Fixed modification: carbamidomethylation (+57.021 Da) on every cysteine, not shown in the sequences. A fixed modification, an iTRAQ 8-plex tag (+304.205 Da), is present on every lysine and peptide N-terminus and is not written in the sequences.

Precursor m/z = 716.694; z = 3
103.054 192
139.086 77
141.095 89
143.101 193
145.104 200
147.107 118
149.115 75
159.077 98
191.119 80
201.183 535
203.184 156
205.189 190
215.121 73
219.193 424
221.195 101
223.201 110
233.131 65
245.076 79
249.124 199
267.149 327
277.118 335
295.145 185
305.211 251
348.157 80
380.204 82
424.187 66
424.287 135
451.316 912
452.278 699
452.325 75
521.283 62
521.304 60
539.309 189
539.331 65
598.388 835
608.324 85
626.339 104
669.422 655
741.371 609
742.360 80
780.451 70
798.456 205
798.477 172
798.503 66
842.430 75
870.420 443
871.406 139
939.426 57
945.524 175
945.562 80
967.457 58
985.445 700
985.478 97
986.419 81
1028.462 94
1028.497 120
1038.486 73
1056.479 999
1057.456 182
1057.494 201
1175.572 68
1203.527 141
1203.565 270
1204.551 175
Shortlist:
#1 FSSDEN(deam)AFFEAFK - 98%
Modified residues: deamidation on N6 | Formula: C86[13C]14H142N20[15N]2O30 | Share of listed intensity explained: 64% | Bonds covered: 12 of 12 | Measured neutral mass: 2147.060 Da | Residues whose order the peaks leave open: none
Peak annotations:
* 451.32 = y(1)
* 598.39 = y(2)
* 669.42 = y(3)
* 798.46 = y(4)
* 945.52 = y(5)
* 452.28 = b(1)
* 539.31 = b(2)
* 626.34 = b(3)
* 741.37 = b(4)
* 870.42 = b(5)
* 985.45 = b(6)
* 1056.48 = b(7)
* 1203.57 = b(8)
* 780.45 = y(4)-H2O
* 521.30 = b(2)-H2O
* 608.32 = b(3)-H2O
* 1038.49 = b(7)-H2O
* 424.29 = a(1)
* 245.08 = internal-DE
* 249.12 = internal-FE-CO
* 267.15 = internal-FF-CO
* 277.12 = internal-FE
* 295.15 = internal-FF
* 348.16 = internal-FEA
* 424.19 = internal-FFE
* 305.21 = cleaved tag

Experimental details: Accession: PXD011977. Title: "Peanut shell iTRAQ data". The sample derives from Arachis hypogaea. Conditions of this sample: run type: fraction series; material: shell; extract: high-pH reversed-phase peptide fraction; itraq channels: mixed treatment conditions. The proteins were cleaved with trypsin. Run on TripleTOF 5600.